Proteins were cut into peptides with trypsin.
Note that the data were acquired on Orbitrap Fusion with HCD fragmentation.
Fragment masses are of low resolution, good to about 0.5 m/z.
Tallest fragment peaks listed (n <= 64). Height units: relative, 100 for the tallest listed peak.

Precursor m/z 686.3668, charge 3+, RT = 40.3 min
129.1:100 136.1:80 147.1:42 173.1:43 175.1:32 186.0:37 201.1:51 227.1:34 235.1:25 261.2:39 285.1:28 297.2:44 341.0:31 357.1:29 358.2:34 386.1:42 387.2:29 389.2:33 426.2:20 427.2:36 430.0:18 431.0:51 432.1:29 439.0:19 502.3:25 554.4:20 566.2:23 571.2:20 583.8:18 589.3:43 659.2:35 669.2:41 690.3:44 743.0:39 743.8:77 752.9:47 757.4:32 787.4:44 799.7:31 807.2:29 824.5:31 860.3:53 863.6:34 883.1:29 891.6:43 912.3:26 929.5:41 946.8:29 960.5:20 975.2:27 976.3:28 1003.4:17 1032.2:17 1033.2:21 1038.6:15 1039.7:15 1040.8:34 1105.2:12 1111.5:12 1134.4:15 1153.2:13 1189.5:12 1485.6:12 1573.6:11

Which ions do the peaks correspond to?
147.1,y1 +K
389.2,y4 +NAG
502.3,y5 +I
589.3,y6 +S
690.3,y7 +T
860.3,y9 +GL
1189.5,y12 +DVD
659.2,y13++ +K
743.8,y15++ +PA
201.1,b2 +VT
386.1,b4 +NA
669.2,b7 +VSP
129.1,y1-H2O
186.0,y2-H2O
571.2,y6-H2O
297.2,b3-H2O
883.1,b18-H2O++
173.1,a2

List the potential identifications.
VTNAVSPAKDVDGLTSINAGK
Conf.: 0.99

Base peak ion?
The annotation at m/z 129.1 is y1-H2O, which stands for the last residue (K), charge 1+ after loss of water.